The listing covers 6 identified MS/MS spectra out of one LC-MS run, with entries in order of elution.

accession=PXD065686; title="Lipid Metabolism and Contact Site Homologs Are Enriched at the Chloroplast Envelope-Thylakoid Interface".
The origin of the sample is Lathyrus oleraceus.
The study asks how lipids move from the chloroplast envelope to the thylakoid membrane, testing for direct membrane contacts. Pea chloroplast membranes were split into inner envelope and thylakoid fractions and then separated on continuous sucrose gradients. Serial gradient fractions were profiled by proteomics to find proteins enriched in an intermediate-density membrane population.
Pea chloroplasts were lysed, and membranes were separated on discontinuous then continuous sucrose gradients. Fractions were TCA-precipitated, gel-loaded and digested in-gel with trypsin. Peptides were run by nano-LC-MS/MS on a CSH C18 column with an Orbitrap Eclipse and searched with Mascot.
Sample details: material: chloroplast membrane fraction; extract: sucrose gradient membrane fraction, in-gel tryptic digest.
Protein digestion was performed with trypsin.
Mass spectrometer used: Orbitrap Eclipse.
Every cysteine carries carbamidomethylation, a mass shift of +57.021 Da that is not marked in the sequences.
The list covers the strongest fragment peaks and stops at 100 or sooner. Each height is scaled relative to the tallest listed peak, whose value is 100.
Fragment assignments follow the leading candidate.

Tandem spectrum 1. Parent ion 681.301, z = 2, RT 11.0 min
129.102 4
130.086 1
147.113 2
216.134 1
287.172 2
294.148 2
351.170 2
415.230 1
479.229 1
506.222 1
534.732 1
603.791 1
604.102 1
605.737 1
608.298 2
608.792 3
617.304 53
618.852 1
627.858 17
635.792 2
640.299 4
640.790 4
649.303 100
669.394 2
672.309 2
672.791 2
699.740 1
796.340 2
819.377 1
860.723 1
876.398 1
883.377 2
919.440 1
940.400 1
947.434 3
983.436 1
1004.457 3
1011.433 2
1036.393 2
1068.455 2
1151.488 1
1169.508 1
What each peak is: 147.113 y1 +K | 294.148 y2 +M(ox) | 351.170 y3 +G | 479.229 y5 +GA | 883.377 b8 | 940.400 b9 +G | 1011.433 b10 +A | 506.222 b10²⁺ | 1068.455 b11 +G | 534.732 b11²⁺ | 129.102 y1-H2O | 130.086 y1-NH3 | 287.172 y3-CH4SO | 415.230 y5-CH4SO | 983.436 y10-H2O | 819.377 b8-CH4SO | 876.398 b9-CH4SO | 947.434 b10-CH4SO | 1004.457 b11-CH4SO | 1151.488 b12-CH4SO | 649.303 parent-CH4SO²⁺ | 672.791 parent-NH3²⁺
Likeliest peptide: RM(ox)GQGSSYGAGM(ox)K
Reliability: 90%
Formula: C53H88N18O20S2 | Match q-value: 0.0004

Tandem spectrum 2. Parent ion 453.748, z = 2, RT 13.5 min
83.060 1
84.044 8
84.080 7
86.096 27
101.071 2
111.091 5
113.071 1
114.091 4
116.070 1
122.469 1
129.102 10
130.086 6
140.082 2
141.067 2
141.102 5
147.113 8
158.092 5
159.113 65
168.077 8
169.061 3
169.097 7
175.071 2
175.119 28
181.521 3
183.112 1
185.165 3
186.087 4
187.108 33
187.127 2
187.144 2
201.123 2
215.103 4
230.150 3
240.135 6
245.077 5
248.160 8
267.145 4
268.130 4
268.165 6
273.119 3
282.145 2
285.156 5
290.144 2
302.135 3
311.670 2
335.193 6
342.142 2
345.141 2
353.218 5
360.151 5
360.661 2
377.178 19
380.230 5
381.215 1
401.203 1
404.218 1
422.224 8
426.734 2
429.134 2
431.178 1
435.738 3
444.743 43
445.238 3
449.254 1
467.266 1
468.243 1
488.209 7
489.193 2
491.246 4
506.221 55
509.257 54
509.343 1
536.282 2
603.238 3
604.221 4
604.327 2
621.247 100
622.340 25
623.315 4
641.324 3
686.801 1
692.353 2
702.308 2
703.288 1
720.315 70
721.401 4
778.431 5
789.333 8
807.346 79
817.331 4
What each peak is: 147.113 y1 +K | 248.160 y2 +T | 335.193 y3 +S | 422.224 y4 +S | 509.257 y5 +S | 622.340 y6 +I | 721.401 y7 +V | 778.431 y8 +G | 186.087 b2 +QG | 285.156 b3 +V | 129.102 y1-H2O | 130.086 y1-NH3 | 230.150 y2-H2O | 404.218 y4-H2O | 491.246 y5-H2O | 604.327 y6-H2O | 168.077 b2-H2O | 169.061 b2-NH3 | 267.145 b3-H2O | 268.130 b3-NH3 | 380.230 b4-H2O | 381.215 b4-NH3 | 468.243 b5-NH3 | 641.324 b7-H2O | 101.071 a1 | 158.092 a2 | 444.743 parent-H2O²⁺ | 445.238 parent-NH3²⁺ | 84.044 imm(Q-NH3) | 84.080 imm(K-NH3) | 86.096 imm(L/I)
Likeliest peptide: QGVISSSTK
Reliability: 99%
Formula: C37H67N11O15 | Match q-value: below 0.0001 | From protein: Maintenance of Photosystem II under High light 2 C-terminal domain-containing protein (KIW84_041312, A0A9D4X9L1)
Looks chimeric with: VSVDESDR (2+), giving 175.119 y1 | 187.108 b2 | 290.144 y2 | 377.178 y3 | 401.203 b4 | 506.221 y4 | 621.247 y5 | 720.315 y6 | 807.346 y7

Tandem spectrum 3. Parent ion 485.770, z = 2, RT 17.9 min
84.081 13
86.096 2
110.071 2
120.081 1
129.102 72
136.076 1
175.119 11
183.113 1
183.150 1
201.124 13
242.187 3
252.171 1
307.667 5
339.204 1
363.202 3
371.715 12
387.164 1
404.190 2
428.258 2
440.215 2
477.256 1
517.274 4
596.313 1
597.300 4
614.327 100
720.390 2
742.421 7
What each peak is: 175.119 y1 +R | 404.190 y3 +ND | 517.274 y4 +L | 614.327 y5 +P | 307.667 y5²⁺ | 742.421 y6 +K | 371.715 y6²⁺ | 428.258 y7²⁺ +L | 387.164 y3-NH3 | 596.313 y5-H2O | 597.300 y5-NH3 | 363.202 y6-NH3²⁺ | 339.204 b3-H2O | 201.124 a2 | 477.256 parent-NH3²⁺ | 242.187 int(LK) | 440.215 int(PLND) | 84.081 imm(K-NH3) | 86.096 imm(L/I)
Likeliest peptide: DLKPLNDR
Reliability: 99%
Formula: C41H71N13O14 | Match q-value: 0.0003 | From protein: 20 kDa chaperonin, chloroplastic (KIW84_013778, A0A9D5GY82)

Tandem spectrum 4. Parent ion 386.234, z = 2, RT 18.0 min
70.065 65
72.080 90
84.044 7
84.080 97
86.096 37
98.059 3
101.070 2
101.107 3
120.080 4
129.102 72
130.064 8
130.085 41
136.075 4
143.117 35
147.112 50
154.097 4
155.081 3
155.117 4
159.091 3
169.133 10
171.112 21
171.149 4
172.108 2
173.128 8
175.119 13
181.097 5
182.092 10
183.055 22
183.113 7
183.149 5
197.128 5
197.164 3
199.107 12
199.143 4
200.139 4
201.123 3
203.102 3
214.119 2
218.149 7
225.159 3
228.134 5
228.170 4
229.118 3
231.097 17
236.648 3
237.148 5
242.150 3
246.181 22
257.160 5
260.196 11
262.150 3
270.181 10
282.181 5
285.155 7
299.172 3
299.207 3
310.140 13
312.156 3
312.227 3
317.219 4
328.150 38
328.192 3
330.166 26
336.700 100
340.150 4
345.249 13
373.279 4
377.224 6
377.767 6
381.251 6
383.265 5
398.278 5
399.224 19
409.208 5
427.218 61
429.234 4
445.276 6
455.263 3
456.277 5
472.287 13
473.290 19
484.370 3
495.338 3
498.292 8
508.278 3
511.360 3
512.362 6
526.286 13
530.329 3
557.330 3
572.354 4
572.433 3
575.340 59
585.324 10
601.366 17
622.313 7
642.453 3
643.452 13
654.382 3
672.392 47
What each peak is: 147.112 y1 +K | 246.181 y2 +V | 345.249 y3 +V | 575.340 y5 +TE | 672.392 y6 +P | 336.700 y6²⁺ | 197.128 b2 +VP | 427.218 b4 +TE | 526.286 b5 +V | 129.102 y1-H2O | 130.085 y1-NH3 | 228.170 y2-H2O | 456.277 y4-H2O | 557.330 y5-H2O | 654.382 y6-H2O | 409.208 b4-H2O | 508.278 b5-H2O | 169.133 a2 | 270.181 a3 | 399.224 a4 | 498.292 a5 | 377.224 parent-H2O²⁺ | 171.112 int(PT-CO) | 171.149 int(VV-CO) | 181.097 int(PT-H2O) | 199.107 int(PT) | 199.143 int(VV) | 201.123 int(EV-CO) | 203.102 int(TE-CO) | 229.118 int(EV) | 231.097 int(TE) | 310.140 int(PTE-H2O) | 312.156 int(TEV-H2O) | 328.150 int(PTE) | 330.166 int(TEV) | 429.234 int(TEVV) | 70.065 imm(P) | 72.080 imm(V) | 84.044 imm(E-H2O) | 84.080 imm(K-NH3) | 101.107 imm(K)
Likeliest peptide: VPTEVVK
Reliability: 95%
Formula: C35H62N8O11 | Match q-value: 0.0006
Looks chimeric with: KAVVILK (2+), giving 200.139 b2 | 260.196 y2 | 299.207 b3 | 373.279 y3 | 398.278 b4 | 511.360 b5 | 642.453 y6

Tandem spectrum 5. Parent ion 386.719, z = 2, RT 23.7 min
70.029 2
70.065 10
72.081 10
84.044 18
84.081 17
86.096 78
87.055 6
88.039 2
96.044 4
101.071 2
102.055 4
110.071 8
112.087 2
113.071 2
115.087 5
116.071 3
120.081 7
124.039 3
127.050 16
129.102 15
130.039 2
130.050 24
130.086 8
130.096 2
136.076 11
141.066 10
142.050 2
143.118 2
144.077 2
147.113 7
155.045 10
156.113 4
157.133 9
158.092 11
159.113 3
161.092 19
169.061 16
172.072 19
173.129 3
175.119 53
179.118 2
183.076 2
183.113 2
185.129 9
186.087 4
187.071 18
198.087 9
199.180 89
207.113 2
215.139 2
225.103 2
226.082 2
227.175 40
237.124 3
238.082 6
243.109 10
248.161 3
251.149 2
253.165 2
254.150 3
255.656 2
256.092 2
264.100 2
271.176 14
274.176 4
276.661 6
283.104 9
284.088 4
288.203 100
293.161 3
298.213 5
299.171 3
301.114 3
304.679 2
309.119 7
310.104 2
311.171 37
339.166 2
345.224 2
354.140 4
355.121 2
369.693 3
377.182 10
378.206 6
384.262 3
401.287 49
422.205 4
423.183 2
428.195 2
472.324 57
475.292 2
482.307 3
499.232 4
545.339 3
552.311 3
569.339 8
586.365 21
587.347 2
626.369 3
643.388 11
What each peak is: 175.119 y1 +R | 288.203 y2 +I | 401.287 y3 +I | 472.324 y4 +A | 586.365 y5 +N | 643.388 y6 +G | 187.071 b2 +EG | 301.114 b3 +N | 158.092 y1-NH3 | 271.176 y2-NH3 | 384.262 y3-NH3 | 569.339 y5-NH3 | 169.061 b2-H2O | 283.104 b3-H2O | 284.088 b3-NH3 | 354.140 b4-H2O | 355.121 b4-NH3 | 102.055 a1 | 378.206 parent-NH3²⁺ | 144.077 int(GN-CO) | 157.133 int(AI-CO) | 172.072 int(GN) | 185.129 int(AI) | 186.087 int(NA) | 199.180 int(II-CO) | 227.175 int(II) | 243.109 int(GNA) | 298.213 int(AII) | 299.171 int(NAI) | 84.044 imm(E-H2O) | 86.096 imm(L/I) | 87.055 imm(N) | 112.087 imm(R-NH3)
Likeliest peptide: EGNAIIR
Reliability: 99%
Formula: C32H57N11O11 | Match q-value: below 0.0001

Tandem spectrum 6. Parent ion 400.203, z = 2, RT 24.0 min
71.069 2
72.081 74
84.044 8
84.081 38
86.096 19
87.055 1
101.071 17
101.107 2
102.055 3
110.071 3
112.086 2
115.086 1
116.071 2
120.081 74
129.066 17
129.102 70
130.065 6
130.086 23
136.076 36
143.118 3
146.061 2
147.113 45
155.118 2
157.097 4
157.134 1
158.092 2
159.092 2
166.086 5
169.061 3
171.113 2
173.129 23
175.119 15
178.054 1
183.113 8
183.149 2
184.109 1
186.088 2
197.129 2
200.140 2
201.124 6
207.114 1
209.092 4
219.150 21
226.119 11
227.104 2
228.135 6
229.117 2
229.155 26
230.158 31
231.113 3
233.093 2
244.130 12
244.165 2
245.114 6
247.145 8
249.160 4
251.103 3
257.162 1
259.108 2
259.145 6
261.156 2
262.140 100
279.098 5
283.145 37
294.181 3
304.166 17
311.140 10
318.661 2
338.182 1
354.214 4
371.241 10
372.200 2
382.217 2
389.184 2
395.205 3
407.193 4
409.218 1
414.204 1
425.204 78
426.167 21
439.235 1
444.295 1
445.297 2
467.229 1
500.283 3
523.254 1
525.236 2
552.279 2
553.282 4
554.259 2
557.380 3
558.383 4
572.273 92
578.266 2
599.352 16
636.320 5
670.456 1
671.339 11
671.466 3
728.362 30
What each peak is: 147.113 y1 +K | 262.140 y2 +D | 425.204 y3 +Y | 572.273 y4 +F | 671.339 y5 +V | 728.362 y6 +G | 129.066 b2 +AG | 228.135 b3 +V | 129.102 y1-H2O | 130.086 y1-NH3 | 244.130 y2-H2O | 245.114 y2-NH3 | 407.193 y3-H2O | 554.259 y4-H2O | 101.071 a2 | 200.140 a3 | 157.097 int(GV) | 219.150 int(VF-CO) | 247.145 int(VF) | 251.103 int(YD-CO) | 279.098 int(YD) | 283.145 int(FY-CO) | 304.166 int(GVF) | 311.140 int(FY) | 426.167 int(FYD) | 467.229 int(GVFY) | 525.236 int(VFYD) | 72.081 imm(V) | 84.081 imm(K-NH3) | 101.107 imm(K) | 120.081 imm(F) | 136.076 imm(Y)
Likeliest peptide: AGVFYDK
Reliability: 99%
Formula: C38H54N8O11 | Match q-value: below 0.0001